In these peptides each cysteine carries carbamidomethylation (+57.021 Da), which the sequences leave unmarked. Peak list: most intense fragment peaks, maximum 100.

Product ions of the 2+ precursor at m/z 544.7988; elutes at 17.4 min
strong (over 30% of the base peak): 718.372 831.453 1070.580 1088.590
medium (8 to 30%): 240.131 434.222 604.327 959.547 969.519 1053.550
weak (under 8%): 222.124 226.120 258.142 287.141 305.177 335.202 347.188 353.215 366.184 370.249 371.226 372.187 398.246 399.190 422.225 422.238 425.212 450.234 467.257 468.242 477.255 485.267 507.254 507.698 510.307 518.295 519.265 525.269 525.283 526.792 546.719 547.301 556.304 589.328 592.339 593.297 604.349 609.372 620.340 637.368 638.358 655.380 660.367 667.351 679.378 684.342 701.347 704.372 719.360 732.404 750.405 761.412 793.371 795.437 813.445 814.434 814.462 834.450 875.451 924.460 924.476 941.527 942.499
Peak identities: 347.188: y(3) +AEK; 434.222: y(4) +S; 547.301: y(5) +L; 604.327: y(6) +G; 718.372: y(7) +N; 831.453: y(8) +L; 959.547: y(9) +K; 258.142: b(2) +EK; 371.226: b(3) +L; 485.267: b(4) +N; 655.380: b(6) +GL; 813.445: b(8) +SA; 942.499: b(9) +E; 701.347: y(7)-NH3; 814.434: y(8)-NH3; 941.527: y(9)-H2O; 240.131: b(2)-H2O; 353.215: b(3)-H2O; 467.257: b(4)-H2O; 468.242: b(4)-NH3; 525.269: b(5)-NH3; 637.368: b(6)-H2O; 638.358: b(6)-NH3; 795.437: b(8)-H2O; 924.476: b(9)-H2O; 1088.590: precursor; 372.187: internal NGLS
Assignment: EKLNGLSAEK - 99%
Error: -3.9 ppm; Share of listed intensity explained: 62%; Protein match: SapC surface layer protein (CCNA_00215, A0A0H3C4Q7); Residues: 212-221; Measured neutral mass: 1087.583 Da; Specificity: one end was not made by the enzyme

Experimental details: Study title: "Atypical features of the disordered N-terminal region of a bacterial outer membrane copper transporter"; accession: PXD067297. Species of origin: Caulobacter vibrioides NA1000. Recorded for this sample: strain: NA1000; medium: PYE. Digestion protease: trypsin. Spectra from timsTOF Pro.